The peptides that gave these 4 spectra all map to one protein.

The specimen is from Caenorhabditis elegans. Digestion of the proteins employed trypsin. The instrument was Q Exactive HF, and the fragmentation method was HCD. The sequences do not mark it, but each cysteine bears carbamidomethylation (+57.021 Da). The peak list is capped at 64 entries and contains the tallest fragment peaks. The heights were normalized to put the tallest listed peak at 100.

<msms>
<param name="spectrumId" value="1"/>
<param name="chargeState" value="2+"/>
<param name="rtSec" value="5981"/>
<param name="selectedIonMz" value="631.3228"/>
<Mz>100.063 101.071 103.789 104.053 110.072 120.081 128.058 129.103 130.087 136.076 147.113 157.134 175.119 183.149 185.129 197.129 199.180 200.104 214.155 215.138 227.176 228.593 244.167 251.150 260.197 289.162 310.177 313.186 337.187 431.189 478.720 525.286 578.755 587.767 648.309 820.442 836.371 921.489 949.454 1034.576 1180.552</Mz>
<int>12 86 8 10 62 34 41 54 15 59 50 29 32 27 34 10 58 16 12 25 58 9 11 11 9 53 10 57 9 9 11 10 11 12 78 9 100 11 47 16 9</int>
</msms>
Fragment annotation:
101.071,imm. Q
104.053,imm. M
120.081,imm. F
157.134,a2
175.119,y1
185.129,b2
289.162,y2
313.186,b3
648.309,y5
836.371,y7
949.454,y8
Peptide call: LAQIGMPFDNR (99%)

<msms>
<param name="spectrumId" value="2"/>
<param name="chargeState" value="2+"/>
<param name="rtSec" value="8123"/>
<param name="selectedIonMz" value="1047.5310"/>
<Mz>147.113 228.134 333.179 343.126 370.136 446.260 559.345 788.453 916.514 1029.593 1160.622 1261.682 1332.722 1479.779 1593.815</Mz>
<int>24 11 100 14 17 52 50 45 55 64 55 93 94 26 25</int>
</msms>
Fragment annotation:
147.113,y1
228.134,b2
333.179,y3
446.260,y4
559.345,y5
788.453,y7
916.514,y8
1029.593,y9
1160.622,y10
1261.682,y11
1332.722,y12
1479.779,y13
1593.815,y14
Peptide call: LNDGTNFATMLQTQLIGEK (99%)

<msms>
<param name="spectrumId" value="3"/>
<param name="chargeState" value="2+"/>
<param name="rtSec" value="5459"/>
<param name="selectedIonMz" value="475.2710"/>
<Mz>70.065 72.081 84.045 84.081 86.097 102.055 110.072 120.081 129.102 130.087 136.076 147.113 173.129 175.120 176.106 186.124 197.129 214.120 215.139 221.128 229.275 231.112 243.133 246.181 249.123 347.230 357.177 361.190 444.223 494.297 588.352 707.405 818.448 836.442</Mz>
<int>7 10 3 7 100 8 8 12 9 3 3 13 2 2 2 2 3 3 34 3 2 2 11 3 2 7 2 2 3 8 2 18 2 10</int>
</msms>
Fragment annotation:
72.081,imm. V
84.045,imm. E-H2O
84.081,imm. K-NH3
86.097,imm. L/I
102.055,imm. E
120.081,imm. F
129.102,y1-H2O
130.087,y1-NH3
147.113,y1
186.124,internal NV-CO
214.120,internal NV
215.139,a2
221.128,internal FT-CO
231.112,internal FT-H2O
243.133,b2
246.181,y2
249.123,internal FT
347.230,y3
357.177,b3
494.297,y4
707.405,y6
818.448,y7-H2O
836.442,y7
Peptide call: LENVFTVK (99%)

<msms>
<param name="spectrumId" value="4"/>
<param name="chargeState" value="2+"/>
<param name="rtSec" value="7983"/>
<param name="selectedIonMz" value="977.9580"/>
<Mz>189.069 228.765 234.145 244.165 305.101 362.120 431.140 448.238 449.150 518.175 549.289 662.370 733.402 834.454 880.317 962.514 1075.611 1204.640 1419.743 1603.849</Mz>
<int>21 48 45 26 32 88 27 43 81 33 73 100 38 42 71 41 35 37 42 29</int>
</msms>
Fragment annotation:
189.069,internal MG
234.145,y2
305.101,b2
362.120,b3
431.140,b4-H2O
448.238,y4
449.150,b4
518.175,b5-H2O
549.289,y5
662.370,y6
733.402,y7
834.454,y8
880.317,b8
962.514,y9
1075.611,y10
1204.640,y11
1419.743,y13
Peptide call: [Acetyl]-MMGSSSQELQTALTDVSK (99%)

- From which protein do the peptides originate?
  Signal transducer and activator of transcription 1 (sta-1, Q9NAD6).

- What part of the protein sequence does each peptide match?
  MMGSSSQELQTALTDVSK (1-18), LENVFTVK (57-64), LNDGTNFATMLQTQLIGEK (92-110), LAQIGMPFDNR (120-130).

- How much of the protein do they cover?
  The protein has 706 residues and they cover 56 of them (8%).